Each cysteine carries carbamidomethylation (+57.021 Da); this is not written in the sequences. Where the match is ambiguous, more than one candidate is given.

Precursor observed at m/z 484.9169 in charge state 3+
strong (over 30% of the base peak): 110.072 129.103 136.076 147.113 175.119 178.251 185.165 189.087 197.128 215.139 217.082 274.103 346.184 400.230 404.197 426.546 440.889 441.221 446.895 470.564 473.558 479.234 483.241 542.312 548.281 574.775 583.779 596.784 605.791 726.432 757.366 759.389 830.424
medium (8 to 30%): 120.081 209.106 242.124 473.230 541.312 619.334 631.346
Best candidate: SEGLVHAYIHGGGR
Est. probability: 0.99
PTMs: none; Elemental formula: C63H97N21O19; Error: +1.3 ppm; Bonds covered: 7 of 13; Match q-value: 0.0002; Protein: Elongation factor Ts (tsf, Q2RJP2); Location: 56-69; Protein's organism: Moorella thermoacetica; Residues the ladder does not order: S1-E2, L4-H6, Y8-I9
Interpreted peaks: 110.072 is H immonium, 136.076 is Y immonium, 175.119 is y1+, 189.087 is a2+, 217.082 is b2+, 242.124 is y5++, 274.103 is b3+, 346.184 is y4+, 479.234 is precursor-NH3+++, 483.241 is y5+, 759.389 is y7+, 830.424 is y8+

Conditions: Source species: Moorella thermoacetica ATCC 39073. Recorded for this sample: strain: ATCC 39073. Protein digestion was performed with trypsin. How were the spectra acquired? On Orbitrap Fusion Lumos, using HCD.